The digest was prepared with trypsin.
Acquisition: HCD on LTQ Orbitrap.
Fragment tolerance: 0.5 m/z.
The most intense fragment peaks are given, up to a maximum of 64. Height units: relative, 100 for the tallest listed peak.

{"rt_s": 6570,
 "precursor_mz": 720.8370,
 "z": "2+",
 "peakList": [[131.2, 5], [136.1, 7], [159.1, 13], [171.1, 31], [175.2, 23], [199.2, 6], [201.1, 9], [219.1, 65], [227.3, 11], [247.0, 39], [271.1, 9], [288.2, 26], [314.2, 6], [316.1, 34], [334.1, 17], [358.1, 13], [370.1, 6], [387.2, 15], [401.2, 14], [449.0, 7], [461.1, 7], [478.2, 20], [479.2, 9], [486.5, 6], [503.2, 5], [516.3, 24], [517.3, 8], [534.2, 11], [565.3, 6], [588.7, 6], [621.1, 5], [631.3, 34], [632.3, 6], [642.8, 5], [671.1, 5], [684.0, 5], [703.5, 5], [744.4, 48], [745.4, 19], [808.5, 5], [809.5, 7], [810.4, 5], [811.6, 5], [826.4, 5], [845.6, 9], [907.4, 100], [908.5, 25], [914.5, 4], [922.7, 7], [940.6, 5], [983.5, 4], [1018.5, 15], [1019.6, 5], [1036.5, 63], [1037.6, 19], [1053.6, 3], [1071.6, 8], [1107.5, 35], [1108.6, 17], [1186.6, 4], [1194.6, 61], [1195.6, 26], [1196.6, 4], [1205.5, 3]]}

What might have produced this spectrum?
DMSAEYLDDILR
P(correct): 99%

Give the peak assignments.
imm Y 136.1; y(1) 175.2; a(2) 219.1; b(2) 247.0; y(2)-NH3 271.1; y(2) 288.2; b(3)-H2O 316.1; b(3) 334.1; b(4)-H2O 387.2; y(3) 401.2; y(4) 516.3; y(4) 13C 517.3; b(5) 534.2; y(5) 631.3; y(5) 13C 632.3; y(6) 744.4; y(6) 13C 745.4; y(7) 907.4; y(7) 13C 908.5; y(8)-H2O 1018.5; y(8)-H2O 13C 1019.6; y(8) 1036.5; y(8) 13C 1037.6; y(9) 1107.5; y(9) 13C 1108.6; y(10) 1194.6; y(10) 13C 1195.6